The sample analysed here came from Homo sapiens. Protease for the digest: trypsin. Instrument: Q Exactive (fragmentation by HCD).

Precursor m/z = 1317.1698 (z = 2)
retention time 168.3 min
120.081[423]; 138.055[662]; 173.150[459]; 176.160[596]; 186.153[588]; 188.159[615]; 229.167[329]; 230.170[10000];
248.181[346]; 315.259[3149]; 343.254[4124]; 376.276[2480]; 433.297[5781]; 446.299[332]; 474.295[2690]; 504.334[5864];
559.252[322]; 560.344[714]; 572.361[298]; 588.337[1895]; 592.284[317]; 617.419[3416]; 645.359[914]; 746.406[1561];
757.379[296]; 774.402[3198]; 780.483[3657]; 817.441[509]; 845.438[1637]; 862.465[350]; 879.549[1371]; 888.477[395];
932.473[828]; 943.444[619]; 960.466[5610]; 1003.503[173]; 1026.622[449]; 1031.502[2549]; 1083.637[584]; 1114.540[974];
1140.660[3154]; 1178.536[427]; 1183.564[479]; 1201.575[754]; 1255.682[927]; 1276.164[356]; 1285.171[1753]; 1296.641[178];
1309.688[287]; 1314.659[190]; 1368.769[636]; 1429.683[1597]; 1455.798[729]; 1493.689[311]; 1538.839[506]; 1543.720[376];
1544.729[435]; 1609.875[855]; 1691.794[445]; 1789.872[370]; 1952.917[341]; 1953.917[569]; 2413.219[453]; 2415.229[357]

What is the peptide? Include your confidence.
[+229.1629]-IMNGEADAM[+15.9949]SLDGGFVYIAGK[+229.1629]
Confidence: 0.99

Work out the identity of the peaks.
y1 at 376.276 | y2 at 433.297 | y3 at 504.334 | y4 at 617.419 | y5 at 780.483 | y6 at 879.549 | y7 at 1026.622 | y8 at 1083.637 | y9 at 1140.660 | y10 at 1255.682 | y11 at 1368.769 | y12 at 1455.798 | b1 at 343.254 | b2 at 474.295 | b3 at 588.337 | b4 at 645.359 | b5 at 774.402 | b6 at 845.438 | b7 at 960.466 | b8 at 1031.502 | b9 at 1178.536 | b12 at 1493.689 | y13-CH4SO at 1538.839 | y14-CH4SO at 1609.875 | b5-NH3 at 757.379 | b7-NH3 at 943.444 | b9-CH4SO at 1114.540 | b10-CH4SO at 1201.575 | b11-CH4SO at 1314.659 | b12-CH4SO at 1429.683 | b14-CH4SO at 1543.720 | b16-CH4SO at 1789.872 | b17-CH4SO at 1952.917 | a1 at 315.259 | a2 at 446.299 | a3 at 560.344 | a5 at 746.406 | a6 at 817.441 | a7 at 932.473 | a8 at 1003.503 | precursor-CH4SO++ at 1285.171 | F immonium at 120.081 | whole tag at 230.170 | b14-CH4SO isotope at 1544.729 | b17-CH4SO isotope at 1953.917

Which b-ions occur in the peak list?
b1, b2, b3, b4, b5, b6, b7, b8, b9 and b12.

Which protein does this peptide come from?
Serotransferrin (TF, P02787), residues 400 to 420.

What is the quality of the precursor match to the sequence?
Calculated m/z: 1317.1714; error: -1.2 ppm.

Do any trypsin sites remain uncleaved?
Missed sites: 0.